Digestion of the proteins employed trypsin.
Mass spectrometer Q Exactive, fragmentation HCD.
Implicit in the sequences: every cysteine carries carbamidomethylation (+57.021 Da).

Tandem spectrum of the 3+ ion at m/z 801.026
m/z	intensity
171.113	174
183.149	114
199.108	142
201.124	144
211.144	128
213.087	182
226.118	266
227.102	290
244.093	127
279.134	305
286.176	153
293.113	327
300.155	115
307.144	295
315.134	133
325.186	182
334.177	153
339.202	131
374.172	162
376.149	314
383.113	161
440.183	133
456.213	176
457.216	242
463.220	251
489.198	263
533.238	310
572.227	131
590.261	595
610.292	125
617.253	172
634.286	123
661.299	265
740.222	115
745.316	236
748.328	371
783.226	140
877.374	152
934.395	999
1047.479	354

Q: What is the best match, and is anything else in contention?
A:
#1 AVYEFPEFDQQIGESAGPECK	0.99

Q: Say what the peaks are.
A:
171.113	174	b2
183.149	114	unassigned
199.108	142	int(PE-CO)
201.124	144	unassigned
211.144	128	unassigned
213.087	182	unassigned
226.118	266	int(AGP)
227.102	290	int(PE)
244.093	127	int(DQ)
279.134	305	unassigned
286.176	153	unassigned
293.113	327	int(YE)
300.155	115	int(IGE)
307.144	295	y2
315.134	133	unassigned
325.186	182	unassigned
334.177	153	b3
339.202	131	unassigned
374.172	162	int(EFP)
376.149	314	unassigned
383.113	161	unassigned
440.183	133	int(YEF)
456.213	176	unassigned
457.216	242	unassigned
463.220	251	b4
489.198	263	int(PEFD)
533.238	310	y4
572.227	131	unassigned
590.261	595	y5
610.292	125	b5
617.253	172	int(PEFDQ)
634.286	123	unassigned
661.299	265	y6
740.222	115	unassigned
745.316	236	int(PEFDQQ)
748.328	371	y7
783.226	140	unassigned
877.374	152	y8
934.395	999	y9
1047.479	354	y10

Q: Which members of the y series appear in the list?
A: y2, y4, y5, y6, y7, y8, y9 and y10.

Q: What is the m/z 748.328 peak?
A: Identity of m/z 748.328: y7 - the last 7 residues (SAGPECK), charge 1+.

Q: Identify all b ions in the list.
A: b2, b3, b4 and b5.